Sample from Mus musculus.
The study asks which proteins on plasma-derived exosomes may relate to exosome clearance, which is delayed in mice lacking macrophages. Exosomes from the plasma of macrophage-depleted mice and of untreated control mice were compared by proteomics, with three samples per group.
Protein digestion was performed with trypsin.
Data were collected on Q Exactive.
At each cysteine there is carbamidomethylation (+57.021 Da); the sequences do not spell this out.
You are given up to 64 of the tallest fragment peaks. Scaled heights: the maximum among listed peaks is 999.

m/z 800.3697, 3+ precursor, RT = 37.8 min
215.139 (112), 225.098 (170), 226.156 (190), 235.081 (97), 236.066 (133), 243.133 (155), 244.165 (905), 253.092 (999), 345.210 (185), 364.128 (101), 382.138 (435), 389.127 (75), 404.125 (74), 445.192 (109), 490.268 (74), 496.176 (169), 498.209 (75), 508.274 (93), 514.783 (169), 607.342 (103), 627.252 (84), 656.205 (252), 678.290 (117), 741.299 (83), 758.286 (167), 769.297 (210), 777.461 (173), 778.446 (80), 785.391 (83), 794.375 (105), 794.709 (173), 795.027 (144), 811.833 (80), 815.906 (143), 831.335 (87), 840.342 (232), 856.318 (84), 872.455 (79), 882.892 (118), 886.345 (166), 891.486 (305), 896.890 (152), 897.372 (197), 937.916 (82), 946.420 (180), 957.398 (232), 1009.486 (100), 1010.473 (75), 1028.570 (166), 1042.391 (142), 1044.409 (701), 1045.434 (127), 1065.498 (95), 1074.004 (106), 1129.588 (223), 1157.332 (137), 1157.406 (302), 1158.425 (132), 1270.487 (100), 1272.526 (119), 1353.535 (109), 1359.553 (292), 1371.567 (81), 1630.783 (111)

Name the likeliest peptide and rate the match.
* DHENCISGEDITHNGIVYTPK | 99%

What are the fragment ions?
253.092 → b2
244.165 → y2
382.138 → b3
891.486 → y8
1157.406 → b10
656.205 → b5
840.342 → b15^2
1129.588 → y10
769.297 → b6
226.156 → y2-H2O
345.210 → y3
946.420 → b17^2
794.709 → prec-NH3^3
777.461 → y7
225.098 → a2
496.176 → b4
514.783 → y9^2
1028.570 → y9
896.890 → b16^2
815.906 → y15^2
1042.391 → b9
215.139 → internal IT
1630.783 → y15
1353.535 → b12-H2O
1074.004 → y19^2
794.375 → prec-H2O^3
607.342 → y5
364.128 → b3-H2O
1270.487 → b11
1009.486 → y18^2
235.081 → b2-H2O
1065.498 → y19-NH3^2
508.274 → y4
831.335 → b15-H2O^2
627.252 → b11-NH3^2
856.318 → b7
741.299 → a6
937.916 → b17-NH3^2
1371.567 → b12
811.833 → b14^2
872.455 → y16^2
389.127 → internal SGED
404.125 → internal ENC
490.268 → y4-H2O

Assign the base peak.
m/z 253.092, ion b2, the first 2 residues (DH), charge 1+.